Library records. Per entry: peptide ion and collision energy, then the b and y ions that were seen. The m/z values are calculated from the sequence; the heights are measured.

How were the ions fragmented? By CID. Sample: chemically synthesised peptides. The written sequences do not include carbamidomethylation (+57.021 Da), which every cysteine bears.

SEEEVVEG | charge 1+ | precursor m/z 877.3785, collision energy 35
346.124/0.020 = b3+, 475.167/0.030 = b4+, 532.261/0.020 = y5+,
574.235/0.370 = b5+, 661.304/0.020 = y6+, 673.304/0.730 = b6+,
802.346/1.000 = b7+

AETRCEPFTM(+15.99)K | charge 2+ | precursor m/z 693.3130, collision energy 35
294.148/0.062 = y2+, 395.196/0.125 = y3+, 546.743/0.125 = b9++,
593.273/1.000 = y9++, 620.260/0.062 = b10++, 639.317/0.500 = y5+,
747.309/0.688 = b6+, 991.430/0.250 = b8+, 1092.478/0.188 = b9+,
1239.513/0.125 = b10+

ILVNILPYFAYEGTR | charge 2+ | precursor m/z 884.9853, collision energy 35
440.287/0.070 = b4+, 552.261/0.010 = y9++, 553.371/0.180 = b5+,
625.294/0.040 = y5+, 666.455/0.200 = b6+, 696.331/0.030 = y6+,
771.901/0.050 = y13++, 843.400/0.030 = y7+, 1006.463/0.020 = y8+,
1073.639/0.010 = b9+, 1103.516/1.000 = y9+, 1144.677/0.020 = b10+,
1216.600/0.490 = y10+, 1329.684/0.040 = y11+, 1443.727/0.060 = y12+,
1542.795/0.010 = y13+

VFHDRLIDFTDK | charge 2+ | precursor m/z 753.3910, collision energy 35
262.140/0.060 = y2+, 363.187/0.060 = y3+, 384.203/0.030 = b3+,
441.253/0.020 = b7++, 499.230/0.150 = b4+, 510.256/0.690 = y4+,
572.301/0.040 = b9++, 622.825/0.040 = b10++, 625.283/0.160 = y5+,
630.323/0.160 = y10++, 655.331/0.040 = b5+, 680.338/0.160 = b11++,
703.857/0.070 = y11++, 738.367/0.040 = y6+, 768.415/0.030 = b6+,
851.451/0.020 = y7+, 881.499/0.210 = b7+, 996.526/1.000 = b8+,
1007.552/0.150 = y8+, 1122.579/0.030 = y9+, 1143.595/0.120 = b9+,
1244.642/0.060 = b10+, 1259.638/0.030 = y10+, 1359.669/0.140 = b11+

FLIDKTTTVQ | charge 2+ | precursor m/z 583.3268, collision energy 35
246.145/0.100 = y2+, 261.160/0.500 = b2+, 339.195/0.050 = y6++,
347.193/0.033 = y3+, 359.710/0.033 = b6++, 374.244/0.150 = b3+,
396.709/0.033 = y7++, 410.234/0.017 = b7++, 448.240/0.067 = y4+,
453.251/0.133 = y8++, 460.758/0.083 = b8++, 489.271/0.167 = b4+,
510.292/0.467 = b9++, 549.288/0.083 = y5+, 617.366/0.083 = b5+,
677.383/0.083 = y6+, 718.413/0.067 = b6+, 792.410/0.383 = y7+,
819.461/0.117 = b7+, 905.494/0.917 = y8+, 920.509/0.217 = b8+,
1018.578/0.433 = y9+, 1019.577/1.000 = b9+

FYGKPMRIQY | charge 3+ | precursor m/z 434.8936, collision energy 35
182.081/0.040 = y1+, 311.139/0.090 = b2+, 404.213/0.050 = y6++,
423.224/0.010 = y3+, 497.271/1.000 = b8++, 561.300/0.070 = b9++,
578.303/0.300 = y9++, 579.325/0.200 = y4+, 807.418/0.090 = y6+

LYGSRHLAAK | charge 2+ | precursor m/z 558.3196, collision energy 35
218.150/0.178 = y2+, 277.155/0.089 = b2+, 289.187/0.244 = y3+,
334.176/0.044 = b3+, 357.688/0.044 = b6++, 402.271/0.133 = y4+,
414.230/0.178 = b7++, 420.246/0.422 = y8++, 449.748/0.645 = b8++,
485.267/1.000 = b9++, 501.778/0.400 = y9++, 539.330/0.156 = y5+,
577.309/0.178 = b5+, 695.431/0.044 = y6+, 714.368/0.200 = b6+,
782.463/0.044 = y7+, 827.452/0.378 = b7+, 839.485/0.467 = y8+,
898.489/0.600 = b8+, 969.526/0.578 = b9+

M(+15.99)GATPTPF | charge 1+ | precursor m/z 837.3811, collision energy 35
263.139/0.480 = y2+, 276.101/0.030 = b3+, 364.187/0.040 = y3+,
377.149/0.220 = b4+, 461.239/1.000 = y4+, 474.202/0.030 = b5+,
562.287/0.250 = y5+, 575.249/0.720 = b6+, 633.324/0.020 = y6+,
672.302/0.030 = b7+, 690.346/0.010 = y7+

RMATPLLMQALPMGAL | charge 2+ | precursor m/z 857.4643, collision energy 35
359.186/0.010 = b3+, 460.234/0.060 = b4+, 488.254/0.540 = y5+,
557.286/0.050 = b5+, 601.338/0.080 = y6+, 613.841/0.020 = b11++,
662.367/0.050 = b12++, 670.370/0.050 = b6+, 672.375/0.040 = y7+,
727.888/0.090 = b13++, 756.398/0.090 = b14++, 783.455/0.220 = b7+,
791.917/0.470 = b15++, 800.433/0.110 = y8+, 914.495/0.120 = b8+,
931.474/0.080 = y9+, 1042.554/0.100 = b9+, 1044.558/0.040 = y10+,
1113.591/0.140 = b10+, 1226.675/1.000 = b11+, 1254.695/0.080 = y12+,
1454.768/0.030 = b13+

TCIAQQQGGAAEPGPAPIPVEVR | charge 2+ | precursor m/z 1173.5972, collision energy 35
403.230/0.020 = y3+, 574.265/0.010 = b5+, 599.351/0.330 = y5+,
702.324/0.020 = b6+, 809.488/0.130 = y7+, 830.383/0.050 = b7+,
880.525/0.010 = y8+, 887.404/0.020 = b8+, 950.997/0.020 = y19++,
977.578/0.060 = y9+, 986.516/0.040 = y20++, 1015.463/0.060 = b10+,
1034.599/0.020 = y10+, 1086.500/0.110 = b11+, 1131.652/1.000 = y11+,
1215.542/0.450 = b12+, 1260.695/0.180 = y12+, 1331.732/0.110 = y13+,
1369.616/0.030 = b14+, 1402.769/0.030 = y14+, 1459.790/0.040 = y15+,
1516.812/0.110 = y16+, 1537.706/0.070 = b16+, 1644.870/0.030 = y17+,
1747.843/0.240 = b18+, 1772.929/0.030 = y18+, 1943.964/0.040 = b20+